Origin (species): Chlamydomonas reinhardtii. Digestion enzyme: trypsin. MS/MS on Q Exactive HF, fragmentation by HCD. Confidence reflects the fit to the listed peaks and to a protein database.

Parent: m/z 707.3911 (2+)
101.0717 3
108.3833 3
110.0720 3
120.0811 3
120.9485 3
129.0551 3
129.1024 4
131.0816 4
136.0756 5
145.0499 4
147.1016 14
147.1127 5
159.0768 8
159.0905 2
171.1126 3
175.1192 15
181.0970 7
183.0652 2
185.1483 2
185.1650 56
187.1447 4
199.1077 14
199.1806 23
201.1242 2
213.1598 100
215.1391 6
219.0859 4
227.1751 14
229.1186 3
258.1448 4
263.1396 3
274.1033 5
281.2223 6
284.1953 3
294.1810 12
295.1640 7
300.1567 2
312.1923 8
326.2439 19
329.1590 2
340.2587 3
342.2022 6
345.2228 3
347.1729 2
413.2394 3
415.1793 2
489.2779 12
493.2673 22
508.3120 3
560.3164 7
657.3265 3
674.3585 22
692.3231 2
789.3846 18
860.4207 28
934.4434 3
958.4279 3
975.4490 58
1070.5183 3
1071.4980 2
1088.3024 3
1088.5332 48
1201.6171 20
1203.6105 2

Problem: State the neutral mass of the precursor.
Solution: Taking the proton mass 1.00728 off the m/z and then multiplying by 2 gives 1412.768 Da.

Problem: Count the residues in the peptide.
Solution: Residue count: 14.

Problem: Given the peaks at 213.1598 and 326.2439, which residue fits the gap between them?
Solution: It works out to 113.0841, which fits leucine or isoleucine (L/I) (residue mass 113.0841).

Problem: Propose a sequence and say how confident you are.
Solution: VLILDADNAGSAVR 0.99

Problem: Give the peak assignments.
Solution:
| m/z | ion |
|---|---|
| 131.0816 | internal SA-CO |
| 159.0768 | internal SA |
| 171.1126 | internal AV |
| 175.1192 | y(1) |
| 185.1650 | a(2) |
| 199.1806 | internal LI-CO |
| 201.1242 | internal LD-CO |
| 213.1598 | b(2) |
| 227.1751 | internal LI |
| 229.1186 | internal LD |
| 258.1448 | internal SAV |
| 300.1567 | internal LDA |
| 326.2439 | b(3) |
| 340.2587 | internal LIL |
| 342.2022 | internal ILD |
| 345.2228 | y(3) |
| 413.2394 | internal ILDA |
| 415.1793 | internal LDAD |
| 489.2779 | y(5) |
| 560.3164 | y(6) |
| 657.3265 | y(7)-NH3 |
| 674.3585 | y(7) |
| 789.3846 | y(8) |
| 860.4207 | y(9) |
| 958.4279 | y(10)-NH3 |
| 975.4490 | y(10) |
| 1070.5183 | y(11)-H2O |
| 1071.4980 | y(11)-NH3 |
| 1088.5332 | y(11) |
| 1201.6171 | y(12) |

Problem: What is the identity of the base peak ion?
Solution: The annotation at m/z 213.1598 is b(2), which stands for the first 2 residues (VL), charge 1+.